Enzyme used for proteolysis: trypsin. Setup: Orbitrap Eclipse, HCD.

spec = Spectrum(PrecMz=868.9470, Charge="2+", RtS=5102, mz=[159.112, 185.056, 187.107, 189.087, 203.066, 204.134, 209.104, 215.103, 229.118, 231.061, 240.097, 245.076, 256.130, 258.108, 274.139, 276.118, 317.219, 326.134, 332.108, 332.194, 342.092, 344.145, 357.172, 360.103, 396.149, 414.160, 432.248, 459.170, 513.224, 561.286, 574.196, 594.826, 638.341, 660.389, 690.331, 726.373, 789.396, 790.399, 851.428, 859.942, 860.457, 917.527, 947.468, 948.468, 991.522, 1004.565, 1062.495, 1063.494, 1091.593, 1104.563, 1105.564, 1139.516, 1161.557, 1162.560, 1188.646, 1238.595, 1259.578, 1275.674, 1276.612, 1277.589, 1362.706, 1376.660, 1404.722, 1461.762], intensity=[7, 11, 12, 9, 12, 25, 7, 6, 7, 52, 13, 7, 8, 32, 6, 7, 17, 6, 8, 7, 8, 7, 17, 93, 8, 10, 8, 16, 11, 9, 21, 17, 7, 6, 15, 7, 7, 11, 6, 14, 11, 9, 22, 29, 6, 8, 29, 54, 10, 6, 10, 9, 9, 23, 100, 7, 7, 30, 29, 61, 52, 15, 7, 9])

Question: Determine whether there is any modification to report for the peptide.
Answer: No modifications to list.

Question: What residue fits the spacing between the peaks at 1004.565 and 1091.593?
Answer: A gap of 87.028 fits serine (S), residue mass 87.032.

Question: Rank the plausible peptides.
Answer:
- TSSVSSPSSGSLTELLGK - 0.99

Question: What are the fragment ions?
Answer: 187.107 y2-NH3; 189.087 b2; 204.134 y2; 256.130 SSV-H2O internal; 258.108 b3-H2O; 274.139 SSV internal; 276.118 b3; 317.219 y3; 357.172 b4-H2O; 594.826 y12++; 638.341 y13++; 660.389 y6; 859.942 precursor-H2O++; 917.527 y9; 1004.565 y10; 1091.593 y11; 1188.646 y12; 1275.674 y13; 1362.706 y14

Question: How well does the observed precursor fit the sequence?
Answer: Taking 868.9493 as the calculated m/z, the error equals -2.6 ppm.

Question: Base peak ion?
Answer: m/z 1188.646 is labelled y12, which refers to the last 12 residues (PSSGSLTELLGK), charge 1+.

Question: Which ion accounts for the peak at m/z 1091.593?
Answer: The signal at m/z 1091.593 corresponds to y11, namely the last 11 residues (SSGSLTELLGK), charge 1+.